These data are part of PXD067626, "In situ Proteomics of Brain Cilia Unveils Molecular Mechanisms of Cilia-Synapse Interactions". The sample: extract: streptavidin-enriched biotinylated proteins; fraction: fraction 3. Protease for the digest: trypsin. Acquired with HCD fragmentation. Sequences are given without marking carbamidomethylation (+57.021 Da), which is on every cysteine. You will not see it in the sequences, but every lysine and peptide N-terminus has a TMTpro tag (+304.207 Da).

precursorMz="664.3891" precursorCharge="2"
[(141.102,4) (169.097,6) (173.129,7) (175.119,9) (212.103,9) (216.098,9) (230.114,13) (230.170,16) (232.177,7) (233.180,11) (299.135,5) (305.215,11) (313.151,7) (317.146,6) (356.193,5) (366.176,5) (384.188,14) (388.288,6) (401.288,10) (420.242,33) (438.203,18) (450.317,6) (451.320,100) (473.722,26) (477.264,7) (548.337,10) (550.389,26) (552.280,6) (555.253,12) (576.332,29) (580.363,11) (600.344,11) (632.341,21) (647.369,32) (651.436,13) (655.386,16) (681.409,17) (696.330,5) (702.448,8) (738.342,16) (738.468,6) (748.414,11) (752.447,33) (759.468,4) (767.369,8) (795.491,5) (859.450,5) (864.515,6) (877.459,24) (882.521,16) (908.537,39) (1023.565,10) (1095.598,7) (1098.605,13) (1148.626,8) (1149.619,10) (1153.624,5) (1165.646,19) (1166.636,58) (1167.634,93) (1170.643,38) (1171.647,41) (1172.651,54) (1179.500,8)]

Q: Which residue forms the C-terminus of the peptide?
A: Lysine, symbol K.

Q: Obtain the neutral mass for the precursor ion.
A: Taking the proton mass 1.00728 off the m/z and then multiplying by 2 gives 1326.764 Da.

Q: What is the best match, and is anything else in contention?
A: DGVATEK
Match confidence: very strong, 99%

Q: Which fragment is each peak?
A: 305.215 (cleaved tag); 420.242 (b(1)+); 451.320 (y(1)+); 477.264 (b(2)+); 548.337 (a(3)+); 576.332 (b(3)+); 580.363 (y(2)+); 647.369 (b(4)+); 655.386 (p-H2O++); 681.409 (y(3)+); 748.414 (b(5)+); 752.447 (y(4)+); 859.450 (b(6)-H2O+); 877.459 (b(6)+); 908.537 (y(6)+)

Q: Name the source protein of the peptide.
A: Transketolase (Tkt, P40142), residues 450 to 456.

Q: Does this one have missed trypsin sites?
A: No, none.

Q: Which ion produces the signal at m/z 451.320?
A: You are looking at y(1)+ at m/z 451.320, which corresponds to the last residue (K), charge 1+.

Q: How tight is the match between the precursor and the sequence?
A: Using the theoretical m/z of 664.3893, one obtains an error of -0.3 ppm.